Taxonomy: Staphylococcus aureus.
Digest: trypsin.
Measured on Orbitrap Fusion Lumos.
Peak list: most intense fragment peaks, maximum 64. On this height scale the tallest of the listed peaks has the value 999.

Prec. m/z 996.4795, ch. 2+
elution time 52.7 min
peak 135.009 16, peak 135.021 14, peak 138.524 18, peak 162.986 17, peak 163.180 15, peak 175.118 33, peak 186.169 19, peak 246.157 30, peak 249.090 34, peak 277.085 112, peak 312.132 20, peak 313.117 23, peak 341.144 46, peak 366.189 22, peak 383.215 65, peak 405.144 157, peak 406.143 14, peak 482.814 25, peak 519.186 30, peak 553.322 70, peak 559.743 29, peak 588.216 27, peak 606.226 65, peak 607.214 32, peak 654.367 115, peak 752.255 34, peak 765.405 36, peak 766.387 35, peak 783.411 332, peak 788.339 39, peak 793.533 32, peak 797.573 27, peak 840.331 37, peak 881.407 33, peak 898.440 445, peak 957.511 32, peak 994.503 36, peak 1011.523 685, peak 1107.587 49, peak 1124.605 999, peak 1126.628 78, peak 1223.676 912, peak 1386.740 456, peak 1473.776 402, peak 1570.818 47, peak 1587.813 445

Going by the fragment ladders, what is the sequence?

For the precursor at m/z 996.4795 in charge state 2+, the neutral mass is 1990.944 Da.

y series | from C-terminus | start H2O + H+ (19.018):
y1 175.118: +156.100 = R
y2 246.157: +71.039 = A
y3 383.215: +137.058 = H
y5 553.322: +170.107 = possibly A + V, or G + L/I (order not shown)
y6 654.367: +101.045 = T
y7 783.411: +129.044 = E
y8 898.440: +115.029 = D
y9 1011.523: +113.083 = L/I
y10 1124.605: +113.082 = L/I
y11 1223.676: +99.071 = V
y12 1386.740: +163.064 = Y
y13 1473.776: +87.036 = S
y14 1587.813: +114.037 = N
Mass difference, last y ion to MH+: 404.14 = a stretch of undetermined residues

b series (read from the N-terminus; start 1.007, a proton):
b2 277.085: +276.078 = possibly E + M(+15.99) (order not shown)
b3 405.144: +128.059 = Q
b4 519.186: +114.042 = N
b5 606.226: +87.040 = S

Reading, N- to C-terminus: [276.078]QNSYVLLDET[170.107]HAR (unresolved stretches are given as masses). L stands for leucine or isoleucine, which have the same mass.

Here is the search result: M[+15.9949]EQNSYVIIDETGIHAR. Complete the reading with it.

The gap of 276.078 is M[+15.9949]E, calculated 276.078.
The gap of 170.107 is GI, calculated 170.106.
The whole peptide comes to 1990.942 Da, against 1990.944 measured.

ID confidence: 99%
Peak labels: 175.12 -> y_1, 246.16 -> y_2, 249.09 -> a_2, 277.09 -> b_2, 341.14 -> b_3-64, 366.19 -> y_3-17, 383.22 -> y_3, 405.14 -> b_3, 519.19 -> b_4, 553.32 -> y_5, 606.23 -> b_5, 654.37 -> y_6, 752.26 -> b_6-17, 765.41 -> y_7-18, 766.39 -> y_7-17, 783.41 -> y_7, 881.41 -> y_8-17, 898.44 -> y_8, 994.50 -> y_9-17, 1011.52 -> y_9, 1107.59 -> y_10-17, 1124.61 -> y_10, 1223.68 -> y_11, 1386.74 -> y_12, 1473.78 -> y_13, 1587.81 -> y_14